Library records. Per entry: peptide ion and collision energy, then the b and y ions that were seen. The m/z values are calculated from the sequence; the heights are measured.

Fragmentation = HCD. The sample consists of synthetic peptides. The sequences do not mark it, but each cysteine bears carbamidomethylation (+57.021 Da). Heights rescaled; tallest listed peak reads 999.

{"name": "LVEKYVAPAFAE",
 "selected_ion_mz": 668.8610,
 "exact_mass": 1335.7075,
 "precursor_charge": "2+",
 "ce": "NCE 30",
 "peaks": {"148.06": [589, "y1"],"213.16": [290, "b2"],"219.10": [909, "y2"],"342.20": [50, "b3"],"366.17": [200, "y3"],"402.24": [30, "b7^2"],"437.20": [30, "y4"],"450.76": [280, "b8^2"],"470.30": [80, "b4"],"486.28": [220, "b9^2"],"534.26": [500, "y5"],"559.82": [50, "b10^2"],"605.29": [240, "y6"],"612.32": [40, "y11^2"],"633.36": [160, "b5"],"732.43": [270, "b6"],"803.47": [609, "b7"],"900.52": [40, "b8"],"971.56": [999, "b9"],"995.52": [30, "y9"],"1118.62": [230, "b10"],"1124.56": [80, "y10"],"1189.66": [40, "b11"]}}

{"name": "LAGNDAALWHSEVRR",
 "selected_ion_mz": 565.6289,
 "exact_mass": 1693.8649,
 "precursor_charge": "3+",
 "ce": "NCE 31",
 "peaks": {"175.12": [60, "y1"],"185.13": [160, "b2"],"242.15": [20, "b3"],"392.21": [20, "y6^2"],"430.29": [10, "y3"],"485.25": [40, "y7^2"],"541.80": [50, "y8^2"],"577.31": [110, "y9^2"],"612.83": [250, "y10^2"],"670.35": [130, "y11^2"],"727.37": [90, "y12^2"],"755.88": [999, "y13^2"],"791.40": [619, "y14^2"]}}

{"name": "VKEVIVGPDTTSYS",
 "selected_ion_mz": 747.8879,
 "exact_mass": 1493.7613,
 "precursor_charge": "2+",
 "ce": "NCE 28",
 "peaks": {"106.05": [40, "y1"],"228.17": [170, "b2"],"269.11": [729, "y2"],"356.15": [90, "y3"],"357.21": [260, "b3"],"456.28": [340, "b4"],"457.19": [60, "y4"],"469.27": [10, "b9^2"],"519.80": [30, "b10^2"],"558.24": [60, "y5"],"569.37": [729, "b5"],"613.83": [50, "b12^2"],"668.43": [999, "b6"],"695.37": [20, "b13^2"],"725.46": [180, "b7"],"770.32": [170, "y7"],"827.34": [789, "y8"],"926.41": [380, "y9"],"937.54": [90, "b9"],"1038.58": [90, "b10"],"1039.49": [110, "y10"],"1139.63": [190, "b11"],"1226.66": [410, "b12"],"1389.73": [10, "b13"]}}

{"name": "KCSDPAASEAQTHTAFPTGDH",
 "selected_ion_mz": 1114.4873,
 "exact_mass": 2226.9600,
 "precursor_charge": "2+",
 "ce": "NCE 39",
 "peaks": {"156.08": [679, "y1"],"271.10": [140, "y2"],"289.13": [190, "b2"],"328.13": [330, "y3"],"376.16": [80, "b3"],"429.17": [280, "y4"],"491.19": [509, "b4"],"509.22": [50, "b10^2"],"526.23": [999, "y5"],"588.24": [30, "b5"],"659.28": [60, "b6"],"673.29": [210, "y6"],"692.30": [30, "b13^2"],"730.32": [90, "b7"],"742.83": [20, "b14^2"],"744.33": [90, "y7"],"778.34": [20, "b15^2"],"817.35": [30, "b8"],"845.38": [100, "y8"],"851.88": [20, "b16^2"],"946.39": [40, "b9"],"982.44": [80, "y9"],"1017.43": [40, "b10"],"1083.49": [40, "y10"],"1145.49": [30, "b11"],"1246.54": [20, "b12"],"1282.58": [20, "y12"]}}

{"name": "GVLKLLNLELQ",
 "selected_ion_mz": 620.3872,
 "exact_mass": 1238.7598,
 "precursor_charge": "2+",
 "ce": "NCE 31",
 "peaks": {"147.08": [999, "y1"],"157.10": [60, "b2"],"260.16": [649, "y2"],"270.18": [50, "b3"],"369.75": [30, "b7^2"],"389.20": [40, "y3"],"398.28": [30, "b4"],"426.29": [60, "b8^2"],"490.81": [60, "b9^2"],"502.29": [40, "y4"],"511.36": [170, "b5"],"616.33": [30, "y5"],"624.44": [260, "b6"],"738.49": [280, "b7"],"851.57": [260, "b8"],"970.59": [30, "y8"],"980.61": [519, "b9"],"1083.68": [30, "y9"],"1093.70": [160, "b10"]}}

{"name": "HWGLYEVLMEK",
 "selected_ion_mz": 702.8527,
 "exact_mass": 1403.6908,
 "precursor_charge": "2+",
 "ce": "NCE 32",
 "peaks": {"147.11": [270, "y1"],"276.16": [250, "y2"],"324.15": [949, "b2"],"381.17": [100, "b3"],"393.68": [20, "b6^2"],"407.20": [390, "y3"],"443.22": [60, "b7^2"],"494.25": [130, "b4"],"499.76": [20, "b8^2"],"520.28": [360, "y4"],"619.35": [190, "y5"],"657.31": [110, "b5"],"748.39": [150, "y6"],"786.36": [390, "b6"],"885.43": [470, "b7"],"911.45": [170, "y7"],"998.51": [450, "b8"],"1024.54": [80, "y8"],"1081.56": [999, "y9"],"1129.55": [110, "b9"],"1258.59": [80, "b10"],"1267.64": [509, "y10"]}}

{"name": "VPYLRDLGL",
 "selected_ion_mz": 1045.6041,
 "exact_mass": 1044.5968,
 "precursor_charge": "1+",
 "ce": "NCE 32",
 "peaks": {"197.13": [190, "b2"],"360.19": [320, "b3"],"473.28": [170, "b4"],"573.34": [130, "y5"],"629.38": [689, "b5"],"686.42": [160, "y6"],"744.40": [999, "b6"],"849.48": [220, "y7"],"857.49": [200, "b7"],"914.51": [290, "b8"],"946.54": [160, "y8"]}}

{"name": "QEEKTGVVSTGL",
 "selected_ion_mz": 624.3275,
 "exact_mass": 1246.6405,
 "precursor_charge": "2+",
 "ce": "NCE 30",
 "peaks": {"132.10": [470, "y1"],"189.12": [999, "y2"],"258.11": [190, "b2"],"290.17": [579, "y3"],"377.20": [310, "y4"],"386.70": [50, "b7^2"],"387.15": [160, "b3"],"436.23": [120, "b8^2"],"476.27": [90, "y5"],"479.75": [70, "b9^2"],"515.25": [170, "b4"],"616.29": [190, "b5"],"673.32": [120, "b6"],"772.38": [819, "b7"],"861.50": [100, "y9"],"871.45": [849, "b8"],"958.48": [290, "b9"],"1059.53": [170, "b10"],"1116.55": [120, "b11"]}}

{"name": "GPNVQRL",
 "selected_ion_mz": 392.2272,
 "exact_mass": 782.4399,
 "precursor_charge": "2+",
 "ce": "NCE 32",
 "peaks": {"132.10": [50, "y1"],"155.08": [220, "b2"],"269.12": [90, "b3"],"288.20": [120, "y2"],"326.68": [20, "b6^2"],"363.72": [140, "y6^2"],"368.19": [20, "b4"],"416.26": [440, "y3"],"515.33": [519, "y4"],"629.37": [999, "y5"],"652.35": [20, "b6"]}}

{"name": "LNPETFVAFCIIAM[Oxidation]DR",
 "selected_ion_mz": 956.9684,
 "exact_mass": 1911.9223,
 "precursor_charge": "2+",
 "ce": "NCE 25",
 "peaks": {"175.12": [20, "y1"],"228.13": [70, "b2"],"290.15": [30, "y2"],"437.18": [50, "y3"],"454.23": [20, "b4"],"508.22": [140, "y4"],"555.28": [40, "b5"],"621.30": [80, "y5"],"702.35": [60, "b6"],"734.39": [60, "y6"],"801.41": [80, "b7"],"843.40": [999, "y14^2"],"872.45": [60, "b8"],"894.42": [170, "y7"],"900.43": [20, "y15^2"],"1019.52": [30, "b9"],"1041.49": [290, "y8"],"1112.52": [480, "y9"],"1179.55": [20, "b10"],"1211.59": [210, "y10"],"1292.63": [20, "b11"],"1358.66": [130, "y11"],"1459.71": [110, "y12"],"1588.75": [20, "y13"],"1685.80": [60, "y14"]}}

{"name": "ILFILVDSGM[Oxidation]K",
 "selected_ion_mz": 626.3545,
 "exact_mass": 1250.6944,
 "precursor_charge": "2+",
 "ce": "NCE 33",
 "peaks": {"147.11": [70, "y1"],"227.18": [999, "b2"],"294.15": [50, "y2"],"351.17": [80, "y3"],"374.24": [609, "b3"],"383.19": [20, "y7^2"],"438.20": [290, "y4"],"487.33": [150, "b4"],"553.23": [310, "y5"],"600.41": [20, "b5"],"652.30": [480, "y6"],"765.38": [689, "y7"],"878.47": [330, "y8"],"1025.53": [480, "y9"],"1138.62": [60, "y10"]}}

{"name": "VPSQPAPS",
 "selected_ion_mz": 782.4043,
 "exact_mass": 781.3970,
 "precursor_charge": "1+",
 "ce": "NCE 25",
 "peaks": {"197.13": [70, "b2"],"203.10": [270, "y2"],"371.19": [649, "y4"],"412.22": [809, "b4"],"499.25": [60, "y5"],"509.27": [60, "b5"],"580.31": [999, "b6"],"683.34": [200, "y7"]}}